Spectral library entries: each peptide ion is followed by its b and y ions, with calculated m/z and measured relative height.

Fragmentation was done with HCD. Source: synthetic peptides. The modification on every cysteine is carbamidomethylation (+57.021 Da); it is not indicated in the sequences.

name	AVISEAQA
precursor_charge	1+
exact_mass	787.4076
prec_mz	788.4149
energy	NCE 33
#                  ProductMz          relative abundance assignment
===========================================================================
1                  171.113            0.428              b2
2                  218.114            0.755              y2
3                  284.197            0.541              b3
4                  289.151            0.490              y3
5                  371.229            0.337              b4
6                  500.271            0.571              b5
7                  505.225            0.490              y5
8                  571.309            1.000              b6
9                  618.309            0.265              y6
10                 699.367            0.959              b7
11                 717.378            0.326              y7

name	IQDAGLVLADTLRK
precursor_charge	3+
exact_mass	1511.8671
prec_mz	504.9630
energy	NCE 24
#                  ProductMz          relative abundance assignment
===========================================================================
1                  242.150            0.170              b2
2                  259.176            0.010              y4++
3                  352.208            0.020              y6++
4                  357.177            0.080              b3
5                  408.751            0.050              y7++
6                  458.285            0.040              y8++
7                  485.235            0.010              b5
8                  514.827            0.010              y9++
9                  517.346            0.040              y4
10                 543.338            0.070              y10++
11                 578.856            0.120              y11++
12                 598.320            0.030              b6
13                 632.373            0.070              y5
14                 636.370            1.000              y12++
15                 697.388            0.040              b7
16                 700.399            0.440              y13++
17                 703.410            0.120              y6
18                 816.494            0.100              y7
19                 915.562            0.040              y8

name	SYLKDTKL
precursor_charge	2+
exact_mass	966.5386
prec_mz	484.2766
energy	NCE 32
#                  ProductMz          relative abundance assignment
===========================================================================
1                  132.102            0.280              y1
2                  251.103            1.000              b2
3                  260.197            0.200              y2
4                  359.229            0.140              y6++
5                  361.245            0.550              y3
6                  440.761            0.200              y7++
7                  476.271            0.360              y4
8                  604.366            0.840              y5
9                  607.309            0.610              b5
10                 708.356            0.220              b6
11                 717.451            0.890              y6

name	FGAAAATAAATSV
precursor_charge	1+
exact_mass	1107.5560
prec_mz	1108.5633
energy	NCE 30
#                  ProductMz          relative abundance assignment
===========================================================================
1                  205.118            0.053              y2
2                  276.134            0.368              b3
3                  306.166            0.070              y3
4                  347.171            0.491              b4
5                  418.208            1.000              b5
6                  489.246            1.000              b6
7                  590.293            0.790              b7
8                  661.330            0.965              b8
9                  732.367            0.982              b9
10                 803.405            0.316              b10
11                 904.452            0.105              b11

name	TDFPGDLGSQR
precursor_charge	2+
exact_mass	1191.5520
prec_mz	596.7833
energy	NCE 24
#                  ProductMz          relative abundance assignment
===========================================================================
1                  175.119            0.010              y1
2                  217.082            0.310              b2
3                  364.150            0.260              b3
4                  390.210            0.020              y3
5                  415.212            0.900              y8++
6                  447.231            0.120              y4
7                  461.203            0.030              b4
8                  488.746            0.810              y9++
9                  560.315            0.080              y5
10                 633.251            0.010              b6
11                 675.342            0.030              y6
12                 732.363            0.160              y7
13                 746.336            0.020              b7
14                 829.416            1.000              y8
15                 976.485            0.080              y9

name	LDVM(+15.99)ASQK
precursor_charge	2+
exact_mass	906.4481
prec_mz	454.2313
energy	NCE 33
#                  ProductMz          relative abundance assignment
===========================================================================
1                  147.113            0.490              y1
2                  229.118            0.680              b2
3                  275.171            0.210              y2
4                  290.642            0.050              y5++
5                  328.187            0.110              b3
6                  340.176            0.150              y6++
7                  362.203            0.550              y3
8                  433.241            0.740              y4
9                  475.222            0.060              b4
10                 580.276            0.860              y5
11                 679.344            0.830              y6
12                 794.371            1.000              y7

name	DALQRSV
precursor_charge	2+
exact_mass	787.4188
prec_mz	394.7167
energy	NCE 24
#                  ProductMz          relative abundance assignment
===========================================================================
1                  118.086            0.040              y1
2                  187.071            0.380              b2
3                  205.118            0.040              y2
4                  300.155            0.100              b3
5                  301.685            0.530              y5++
6                  337.203            0.040              y6++
7                  361.219            0.210              y3
8                  489.278            1.000              y4
9                  584.315            0.060              b5
10                 602.362            0.880              y5
11                 671.347            0.050              b6
12                 673.399            0.020              y6